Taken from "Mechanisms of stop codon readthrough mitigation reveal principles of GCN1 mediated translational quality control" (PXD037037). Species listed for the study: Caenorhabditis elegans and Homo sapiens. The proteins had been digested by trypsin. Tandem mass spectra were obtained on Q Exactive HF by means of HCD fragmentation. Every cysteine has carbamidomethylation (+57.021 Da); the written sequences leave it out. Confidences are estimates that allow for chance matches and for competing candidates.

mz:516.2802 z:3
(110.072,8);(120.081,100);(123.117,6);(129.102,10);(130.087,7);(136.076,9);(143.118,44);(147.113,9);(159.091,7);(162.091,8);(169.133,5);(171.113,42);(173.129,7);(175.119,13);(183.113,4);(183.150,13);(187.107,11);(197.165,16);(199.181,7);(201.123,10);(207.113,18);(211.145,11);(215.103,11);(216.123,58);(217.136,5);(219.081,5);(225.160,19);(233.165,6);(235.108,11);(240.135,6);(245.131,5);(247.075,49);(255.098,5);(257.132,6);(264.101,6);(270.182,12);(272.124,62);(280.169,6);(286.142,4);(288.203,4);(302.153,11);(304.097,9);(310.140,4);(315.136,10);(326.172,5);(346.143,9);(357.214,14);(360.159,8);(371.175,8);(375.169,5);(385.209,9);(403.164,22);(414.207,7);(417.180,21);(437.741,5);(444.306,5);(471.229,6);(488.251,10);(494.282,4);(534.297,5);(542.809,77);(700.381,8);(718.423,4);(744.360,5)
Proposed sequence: FSLDPLISDDRLR
Probability: 0.99
Bond coverage: 9 of 12 | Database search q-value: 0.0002 | Protein match: TM2 domain-containing protein ZK858.5 (ZK858.5, Q94421) | Protein positions: 362-374 | Taxon: Caenorhabditis elegans | Measured neutral mass: 1545.819 Da
Marked peaks:
m/z 120.081: Imm-F
m/z 175.119: y1
m/z 207.113: a2
m/z 235.108: b2
m/z 280.169: y4^2+
m/z 288.203: y2
m/z 326.172: int LDP
m/z 437.741: y7^2+
m/z 444.306: y3
m/z 494.282: y8^2+
m/z 534.297: y9-NH3^2+
m/z 542.809: y9^2+
m/z 700.381: y12^2+
m/z 744.360: y6-NH3